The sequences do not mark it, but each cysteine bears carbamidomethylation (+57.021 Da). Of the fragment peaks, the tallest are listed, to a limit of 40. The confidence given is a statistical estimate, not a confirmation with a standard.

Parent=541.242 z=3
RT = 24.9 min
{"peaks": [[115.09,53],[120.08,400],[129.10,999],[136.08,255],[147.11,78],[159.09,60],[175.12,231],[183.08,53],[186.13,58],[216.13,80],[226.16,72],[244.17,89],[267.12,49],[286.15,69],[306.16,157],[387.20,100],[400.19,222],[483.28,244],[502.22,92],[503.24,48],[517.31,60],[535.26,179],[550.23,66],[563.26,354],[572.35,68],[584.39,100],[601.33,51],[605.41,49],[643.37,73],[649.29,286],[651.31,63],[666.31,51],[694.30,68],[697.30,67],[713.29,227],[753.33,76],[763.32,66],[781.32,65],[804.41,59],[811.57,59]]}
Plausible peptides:
1. [Acetyl]-SRNYMSKYDEMR | very strong, 99%
Modified residues: acetylation on the N-terminus | Calculated monoisotopic mass: 1620.7025 Da | Matched intensity: 38% | Cleavages seen: 9 of 11 | Protein match: Mannose-specific lectin (LOC106597230, A0A1S3QW80) | Observed mass: 1620.704 Da | Residues whose order the peaks leave open: S1-R2, D9-E10
Interpreted peaks:
- 563.26: b4
- 136.08: imm. Y
- 175.12: y1
- 713.29: y5
- 400.19: b3
- 535.26: a4
- 306.16: y2
- 753.33: a6
- 286.15: b2
- 694.30: b5
- 550.23: y4
- 763.32: b6-H2O
- 781.32: b6
- 666.31: a5

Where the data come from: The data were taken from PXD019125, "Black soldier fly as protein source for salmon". The sample was prepared from Salmo salar. The study tested how diets with graded levels of black soldier fly larvae meal or paste, replacing part of the protein of a fishmeal and plant protein control diet, affect gut health, immune response and the skin mucus proteome of pre-smolt Atlantic salmon. Seven diets (two controls, three larvae meal levels, two larvae paste levels) were fed to triplicate tanks for seven weeks, and skin mucus from three fish per diet was analysed by label-free proteomics. Experimental condition: material: skin mucus; time: 7 weeks of feeding. The digesting enzyme was trypsin. The spectra come from Q Exactive, and fragmentation was by HCD.